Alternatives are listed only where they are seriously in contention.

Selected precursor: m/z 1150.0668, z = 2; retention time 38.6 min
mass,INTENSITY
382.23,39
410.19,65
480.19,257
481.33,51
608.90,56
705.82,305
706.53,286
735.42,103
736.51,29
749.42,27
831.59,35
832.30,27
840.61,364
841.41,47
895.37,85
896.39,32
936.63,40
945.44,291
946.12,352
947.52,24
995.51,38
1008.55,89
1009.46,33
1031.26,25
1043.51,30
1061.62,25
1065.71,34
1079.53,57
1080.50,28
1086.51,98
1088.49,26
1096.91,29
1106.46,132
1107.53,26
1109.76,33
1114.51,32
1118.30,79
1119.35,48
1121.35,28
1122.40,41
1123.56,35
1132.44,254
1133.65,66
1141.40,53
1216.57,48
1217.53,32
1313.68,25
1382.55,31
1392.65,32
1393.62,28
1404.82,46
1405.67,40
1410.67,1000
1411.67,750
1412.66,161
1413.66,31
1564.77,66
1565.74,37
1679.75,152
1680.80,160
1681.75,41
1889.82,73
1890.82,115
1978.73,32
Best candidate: (pyro)-QGAAVPLPGDPPHALC(cam)PAYQEK (secure, 99%)
PTMs: cyclisation to pyroglutamate on the N-terminus and carbamidomethylation on C16 | Mass error: +3.8 ppm | Explained intensity: 58% | Precursor neutral mass: 2298.119 Da | Order not fixed by the main ion series: Q1-V5, P6-L7, P8-D10, P17-K22
Matched peaks:
- 735.42: y6+
- 895.37: y7+
- 1008.55: y8+
- 1079.53: y9+
- 1216.57: y10+
- 1313.68: y11+
- 1410.67: y12+
- 705.82: y12++
- 1679.75: y15+
- 840.61: y15++
- 1889.82: y17+
- 945.44: y17++
- 410.19: b5+
- 1404.82: b15+
- 1061.62: y9-H2O+
- 1392.65: y12-H2O+
- 382.23: a5+
- 736.51: y6+ 13C
- 896.39: y7+ 13C
- 1009.46: y8+ 13C
- 1080.50: y9+ 13C
- 1217.53: y10+ 13C
- 1405.67: b15+ 13C
- 1411.67: y12+ 13C
- 1680.80: y15+ 13C

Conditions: Recorded for this sample: run type: standard; material: synthetic tryptic peptide pool. Fragmentation by CID; spectra measured on Orbitrap Fusion ETD. MS2 resolution: low (0.5 m/z tolerance). The sample consists of synthetic peptides.